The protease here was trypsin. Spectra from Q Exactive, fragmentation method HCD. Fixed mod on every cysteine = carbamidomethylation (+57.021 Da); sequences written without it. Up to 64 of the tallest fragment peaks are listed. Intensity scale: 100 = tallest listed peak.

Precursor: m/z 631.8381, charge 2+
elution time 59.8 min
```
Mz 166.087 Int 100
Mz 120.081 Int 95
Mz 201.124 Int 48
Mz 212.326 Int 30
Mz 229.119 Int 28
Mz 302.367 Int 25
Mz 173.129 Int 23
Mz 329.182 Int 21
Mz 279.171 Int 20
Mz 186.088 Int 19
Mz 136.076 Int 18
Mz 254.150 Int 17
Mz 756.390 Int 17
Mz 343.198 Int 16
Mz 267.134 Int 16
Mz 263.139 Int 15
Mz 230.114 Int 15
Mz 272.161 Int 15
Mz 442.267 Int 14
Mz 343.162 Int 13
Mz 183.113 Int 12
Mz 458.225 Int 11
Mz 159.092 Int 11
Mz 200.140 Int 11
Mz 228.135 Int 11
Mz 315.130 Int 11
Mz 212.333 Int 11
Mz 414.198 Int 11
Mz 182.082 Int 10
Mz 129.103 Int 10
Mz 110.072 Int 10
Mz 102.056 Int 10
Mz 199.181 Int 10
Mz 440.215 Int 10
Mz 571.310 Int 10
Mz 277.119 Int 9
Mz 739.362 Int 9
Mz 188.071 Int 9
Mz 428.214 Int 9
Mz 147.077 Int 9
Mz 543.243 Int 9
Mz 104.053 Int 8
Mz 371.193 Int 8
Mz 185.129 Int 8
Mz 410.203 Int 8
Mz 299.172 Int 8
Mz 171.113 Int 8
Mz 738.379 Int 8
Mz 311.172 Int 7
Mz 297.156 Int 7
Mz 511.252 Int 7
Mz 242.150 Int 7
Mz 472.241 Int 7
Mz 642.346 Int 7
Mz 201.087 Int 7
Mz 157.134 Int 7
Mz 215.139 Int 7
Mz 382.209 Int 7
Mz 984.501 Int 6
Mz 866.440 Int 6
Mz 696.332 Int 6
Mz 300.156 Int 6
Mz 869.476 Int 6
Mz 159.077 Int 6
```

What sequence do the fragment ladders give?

The precursor at m/z 631.8381 with charge 2+ has a neutral mass of 1261.662 Da.

b fragments, read from the N-terminus, starting with one proton (1.007):
b2 201.124: +200.117 = maybe L/I + S, or T + V; order not shown
b3 272.161: +71.037 = A
b4 343.198: +71.037 = A
b5 442.267: +99.069 = V
b6 571.310: +129.043 = E
b7 642.346: +71.036 = A
b8 756.390: +114.044 = N
b9 869.476: +113.086 = L/I
b10 984.501: +115.025 = D
How far from the last b ion to MH+ minus water? 260.16 = maybe F + L/I; order not shown

These steps get as far as [gap 200.117]AAVEANLD[gap 260.16], leaving the gaps open. L stands for leucine or isoleucine, which have the same mass.

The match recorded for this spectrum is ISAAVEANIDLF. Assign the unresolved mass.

The gap of 200.117 is IS, calculated 200.116.
The gap of 260.16 is LF, calculated 260.152.
The peptide's calculated mass is 1261.655 Da.

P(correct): 0.99
Labelled peaks: {"166.087": "y1", "279.171": "y2", "201.124": "b2", "272.161": "b3", "343.198": "b4", "442.267": "b5", "571.310": "b6", "642.346": "b7", "756.390": "b8", "869.476": "b9", "984.501": "b10", "183.113": "b2-H2O", "254.150": "b3-H2O", "738.379": "b8-H2O", "739.362": "b8-NH3", "173.129": "a2", "159.077": "int SA", "171.113": "int AV", "186.088": "int AN", "200.140": "int NI-CO", "201.087": "int EA", "228.135": "int NI", "229.119": "int VE", "230.114": "int SAA", "242.150": "int AAV", "299.172": "int ANI", "300.156": "int AVE", "315.130": "int EAN", "329.182": "int SAAV", "343.162": "int NID", "371.193": "int AAVE", "414.198": "int VEAN", "428.214": "int EANI", "102.056": "imm(E)", "120.081": "imm(F)"}